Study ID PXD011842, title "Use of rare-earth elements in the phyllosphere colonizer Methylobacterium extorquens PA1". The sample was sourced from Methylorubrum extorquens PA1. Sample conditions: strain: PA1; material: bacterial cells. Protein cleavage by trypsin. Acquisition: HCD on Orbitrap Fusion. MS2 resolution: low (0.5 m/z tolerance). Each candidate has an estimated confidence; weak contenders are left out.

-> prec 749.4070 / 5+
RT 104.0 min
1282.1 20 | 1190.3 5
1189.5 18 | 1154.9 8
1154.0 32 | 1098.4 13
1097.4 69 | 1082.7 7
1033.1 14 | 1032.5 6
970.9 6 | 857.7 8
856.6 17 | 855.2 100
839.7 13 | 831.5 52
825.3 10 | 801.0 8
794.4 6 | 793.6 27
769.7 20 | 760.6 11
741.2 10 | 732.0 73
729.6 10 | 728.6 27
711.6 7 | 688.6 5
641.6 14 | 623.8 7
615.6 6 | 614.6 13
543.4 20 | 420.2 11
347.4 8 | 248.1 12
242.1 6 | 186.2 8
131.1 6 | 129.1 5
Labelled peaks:
| m/z | ion |
|---|---|
| 129.1 | y1-H2O |
| 248.1 | y2 |
| 347.4 | y3 |
| 543.4 | y5 |
| 614.6 | y6 |
| 615.6 | y6 13C |
| 711.6 | y7-NH3 |
| 728.6 | y7 |
| 729.6 | y7 13C |
| 732.0 | b19(3+) |
| 769.7 | b20(3+) |
| 825.3 | b7 or b22-H2O(3+) |
| 831.5 | b22(3+) |
| 855.2 | b23(3+) |
| 856.6 | y8 |
| 857.7 | y8 13C |
| 1082.7 | y10 |
| 1097.4 | b19(2+) |
| 1154.0 | b20(2+) |
| 1189.5 | b21(2+) |
| 1282.1 | b23(2+) |
Peptide call: FDISHPKPIDEAELSRVEEIANAVLLQNAPVVTK (prob. 90%)
Modifications: none | Theoretical neutral mass: 3741.9941 Da | Matched intensity: 74% | Cleavages seen: 12 of 33 | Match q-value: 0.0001 | From protein: Alanine--tRNA ligase (alaS, A9W5Y4) | Taxon: Methylorubrum extorquens | Observed mass: 3741.999 Da